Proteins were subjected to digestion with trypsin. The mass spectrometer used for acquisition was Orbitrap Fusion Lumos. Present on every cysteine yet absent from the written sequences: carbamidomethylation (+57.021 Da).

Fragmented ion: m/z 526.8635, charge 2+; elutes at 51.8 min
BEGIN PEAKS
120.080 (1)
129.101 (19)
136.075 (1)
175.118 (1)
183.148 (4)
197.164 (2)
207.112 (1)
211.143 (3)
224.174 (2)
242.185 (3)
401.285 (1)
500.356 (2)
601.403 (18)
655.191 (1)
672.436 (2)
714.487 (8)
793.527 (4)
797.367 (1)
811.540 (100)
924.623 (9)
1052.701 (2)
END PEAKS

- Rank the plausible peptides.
  KLPLTVLLR (0.99)

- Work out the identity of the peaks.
  175.118  y1
401.285  y3
500.356  y4
601.403  y5
714.487  y6
811.540  y7
924.623  y8
242.185  b2
793.527  y7-H2O
224.174  b2-H2O
183.148  int. LP-CO
211.143  int. LP

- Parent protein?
  DNA-directed RNA polymerase subunit beta (rpoB, Q932F8), residues 189 to 197.